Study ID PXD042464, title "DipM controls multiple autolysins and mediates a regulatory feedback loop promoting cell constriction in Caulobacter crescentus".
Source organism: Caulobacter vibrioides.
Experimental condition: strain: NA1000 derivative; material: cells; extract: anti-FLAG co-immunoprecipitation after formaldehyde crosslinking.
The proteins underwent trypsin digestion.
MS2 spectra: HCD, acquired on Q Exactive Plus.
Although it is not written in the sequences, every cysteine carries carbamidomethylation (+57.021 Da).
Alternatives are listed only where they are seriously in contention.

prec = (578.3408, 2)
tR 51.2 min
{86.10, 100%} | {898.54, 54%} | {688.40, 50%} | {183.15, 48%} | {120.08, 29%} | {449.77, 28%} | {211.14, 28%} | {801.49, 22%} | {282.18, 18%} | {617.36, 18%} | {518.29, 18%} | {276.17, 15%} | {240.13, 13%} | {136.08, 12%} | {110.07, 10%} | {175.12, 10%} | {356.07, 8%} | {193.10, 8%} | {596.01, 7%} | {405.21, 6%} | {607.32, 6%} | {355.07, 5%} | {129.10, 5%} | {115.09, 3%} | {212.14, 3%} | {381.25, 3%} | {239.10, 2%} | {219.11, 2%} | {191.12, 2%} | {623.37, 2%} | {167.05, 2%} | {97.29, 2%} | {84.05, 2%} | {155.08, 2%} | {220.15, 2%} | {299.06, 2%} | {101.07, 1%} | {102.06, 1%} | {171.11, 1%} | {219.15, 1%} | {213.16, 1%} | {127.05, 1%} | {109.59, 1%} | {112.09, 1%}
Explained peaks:
175.12 → y1 +R
276.17 → y2 +T
405.21 → y3 +E
518.29 → y4 +L
617.36 → y5 +V
688.40 → y6 +A
801.49 → y7 +L
898.54 → y8 +P
449.77 → y8++
127.05 → b2-H2O
240.13 → b3-H2O
171.11 → int. AV
183.15 → int. LP-CO
211.14 → int. LP
213.16 → int. VL
282.18 → int. PLA
381.25 → int. PLAV
84.05 → immonium E-H2O
86.10 → immonium L/I
102.06 → immonium E
112.09 → immonium R-NH3
Match: GSLPLAVLETR
Est. probability: 99%
Modified residues: none
Elemental formula: C51H90N14O16
Mass error: +1.0 ppm
Cleavages seen: 8 of 10
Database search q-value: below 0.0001
Protein's organism: Caulobacter vibrioides
Order not shown by the fragments: G1-L3